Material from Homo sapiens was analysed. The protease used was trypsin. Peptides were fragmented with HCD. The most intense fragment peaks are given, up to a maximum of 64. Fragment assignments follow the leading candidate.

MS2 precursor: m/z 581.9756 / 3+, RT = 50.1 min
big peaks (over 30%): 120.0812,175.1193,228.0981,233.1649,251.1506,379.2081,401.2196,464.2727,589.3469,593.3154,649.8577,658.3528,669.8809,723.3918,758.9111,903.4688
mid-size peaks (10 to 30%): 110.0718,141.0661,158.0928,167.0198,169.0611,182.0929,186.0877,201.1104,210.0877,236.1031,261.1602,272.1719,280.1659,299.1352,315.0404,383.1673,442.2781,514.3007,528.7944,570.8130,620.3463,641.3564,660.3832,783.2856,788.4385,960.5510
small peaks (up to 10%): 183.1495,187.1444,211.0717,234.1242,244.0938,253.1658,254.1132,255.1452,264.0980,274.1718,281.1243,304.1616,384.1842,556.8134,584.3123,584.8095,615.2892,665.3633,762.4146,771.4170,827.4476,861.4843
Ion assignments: 120.08 F immonium | 158.09 y1-NH3+ | 175.12 y1+ | 186.09 int. NA | 210.09 b2-H2O+ | 211.07 b2-NH3+ | 228.10 b2+ | 233.16 int. FL-CO | 261.16 int. FL | 281.12 b3-H2O+ | 299.14 b3+ | 304.16 y2+ | 464.27 y8++ | 528.79 y9++ | 584.31 y10-H2O++ | 584.81 y10-H2O++ 13C | 593.32 y10++ | 649.86 y11++ | 658.35 y6+ | 723.39 y12++ | 758.91 y13++
Candidate: [Acetyl]-ANAFLEELRPGSLER (99%)
Modified residues: acetylation on the N-terminus
Formula: C76H122N22O25
Monoisotopic mass: 1742.8951 Da
Precursor mass error: +5.6 ppm
Share of listed intensity explained: 50%
Taxon: Homo sapiens
Observed mass: 1742.905 Da